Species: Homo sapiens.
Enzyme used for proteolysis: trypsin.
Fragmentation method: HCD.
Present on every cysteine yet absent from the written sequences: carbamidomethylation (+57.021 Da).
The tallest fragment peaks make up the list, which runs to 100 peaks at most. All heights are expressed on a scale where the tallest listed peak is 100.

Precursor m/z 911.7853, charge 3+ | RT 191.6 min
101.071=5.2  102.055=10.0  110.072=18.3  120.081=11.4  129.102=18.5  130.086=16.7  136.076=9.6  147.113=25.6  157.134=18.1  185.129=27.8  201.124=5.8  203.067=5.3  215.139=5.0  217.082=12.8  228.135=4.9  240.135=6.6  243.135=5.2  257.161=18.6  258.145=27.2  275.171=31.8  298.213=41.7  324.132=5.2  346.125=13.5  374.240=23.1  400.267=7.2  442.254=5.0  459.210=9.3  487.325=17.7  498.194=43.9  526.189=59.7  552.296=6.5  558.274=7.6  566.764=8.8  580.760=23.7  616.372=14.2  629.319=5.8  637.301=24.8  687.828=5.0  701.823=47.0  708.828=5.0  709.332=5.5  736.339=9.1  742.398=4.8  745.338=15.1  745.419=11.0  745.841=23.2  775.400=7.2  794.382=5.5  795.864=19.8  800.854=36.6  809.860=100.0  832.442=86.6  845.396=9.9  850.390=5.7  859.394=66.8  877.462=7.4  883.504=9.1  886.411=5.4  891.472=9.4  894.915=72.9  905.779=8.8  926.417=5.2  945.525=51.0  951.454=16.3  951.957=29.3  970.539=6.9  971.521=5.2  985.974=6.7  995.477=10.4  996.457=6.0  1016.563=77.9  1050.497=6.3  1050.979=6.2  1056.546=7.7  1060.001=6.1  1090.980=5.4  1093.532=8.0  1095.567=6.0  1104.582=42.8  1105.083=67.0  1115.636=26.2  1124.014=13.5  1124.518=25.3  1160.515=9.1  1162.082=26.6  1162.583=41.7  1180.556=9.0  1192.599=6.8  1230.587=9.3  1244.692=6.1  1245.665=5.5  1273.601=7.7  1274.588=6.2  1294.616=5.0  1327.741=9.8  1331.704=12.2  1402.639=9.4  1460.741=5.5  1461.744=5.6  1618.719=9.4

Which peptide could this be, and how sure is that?
SDEGHPFRAYLESEVAISEELVQK - 99%

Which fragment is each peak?
101.071 imm. Q
102.055 imm. E
110.072 imm. H
120.081 imm. F
129.102 y1-H2O
130.086 y1-NH3
136.076 imm. Y
147.113 y1
157.134 internal-AI-CO
185.129 internal-AI
201.124 internal-IS
203.067 b2
215.139 internal-LE-CO
217.082 internal-ES
228.135 internal-VQ
243.135 internal-LE
257.161 y2-H2O
258.145 y2-NH3
275.171 y2
324.132 internal-EGH
346.125 internal-ESE
374.240 y3
459.210 internal-LESE
487.325 y4
498.194 a5
526.189 b5
580.760 b10^2
616.372 y5
637.301 b11^2
701.823 b12^2
736.339 b13-H2O^2
745.338 b13^2
745.841 b13^2 13C
800.854 b14-H2O^2
809.860 b14^2
832.442 y7
850.390 b15-H2O^2
859.394 b15^2
894.915 b16^2
905.779 prec-H2O^3
926.417 b8
945.525 y8
951.454 b17^2
951.957 b17^2 13C
985.974 b18-H2O^2
1016.563 y9
1050.497 b19-H2O^2
1050.979 b19-NH3^2
1095.567 y19-H2O^2
1104.582 y19^2
1105.083 y19^2 13C
1115.636 y10
1124.014 b20^2
1124.518 b20^2 13C
1160.515 b10
1180.556 b21^2
1273.601 b11
1331.704 y12
1402.639 b12
1460.741 y13
1461.744 y13 13C
1618.719 b14

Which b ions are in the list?
b2, b5, b8, b10, b11, b12, b13, b14, b15, b16, b17, b20 and b21.

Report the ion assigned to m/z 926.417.
m/z 926.417 = b8; the first 8 residues (SDEGHPFR), charge 1+.

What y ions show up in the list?
y1, y2, y3, y4, y5, y7, y8, y9, y10, y12, y13 and y19.